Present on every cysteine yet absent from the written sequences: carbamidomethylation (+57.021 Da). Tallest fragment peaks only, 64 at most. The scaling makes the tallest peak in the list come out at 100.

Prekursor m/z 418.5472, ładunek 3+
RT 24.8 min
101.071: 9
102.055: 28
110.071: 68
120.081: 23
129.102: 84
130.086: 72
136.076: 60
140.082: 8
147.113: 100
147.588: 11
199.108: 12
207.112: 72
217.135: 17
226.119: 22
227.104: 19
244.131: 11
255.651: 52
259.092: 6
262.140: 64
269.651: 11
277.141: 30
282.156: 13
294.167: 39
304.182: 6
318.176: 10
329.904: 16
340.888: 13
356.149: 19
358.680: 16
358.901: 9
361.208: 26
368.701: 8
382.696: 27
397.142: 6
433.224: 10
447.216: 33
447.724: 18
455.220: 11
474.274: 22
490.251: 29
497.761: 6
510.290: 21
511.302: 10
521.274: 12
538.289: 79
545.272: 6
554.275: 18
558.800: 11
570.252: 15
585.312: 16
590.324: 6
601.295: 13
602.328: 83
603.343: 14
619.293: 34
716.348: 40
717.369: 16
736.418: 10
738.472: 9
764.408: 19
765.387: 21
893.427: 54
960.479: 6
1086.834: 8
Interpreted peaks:
ion	m/z
imm E	102.055
imm H	110.071
imm F	120.081
y1-H2O+	129.102
y1-NH3+	130.086
y1+	147.113
b2++	147.588
internal-PE-CO	199.108
internal-PE	227.104
y2-H2O+	244.131
internal-EE	259.092
y2+	262.140
b4++	269.651
b2-NH3+	277.141
b2+	294.167
b5++	318.176
internal-PEE	356.149
y6++	358.680
y3+	361.208
b6++	382.696
b7++	447.216
y4+	490.251
b4+	538.289
b9++	554.275
y5+	619.293
y6+	716.348
b7+	893.427
y8+	960.479
Suggested sequence: HRPFPEEVDK [near certain, 99%]
Modifications: none
Elemental formula: C56H84N16O17
Calculated monoisotopic mass: 1252.6200 Da
Precursor mass error: -0.2 ppm
Explained intensity: 59%
Backbone bonds with an ion: 7 of 9
Protein's organism: Homo sapiens

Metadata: The specimen is from Homo sapiens. Cleavage enzyme: trypsin. The technique used to fragment the peptides was HCD.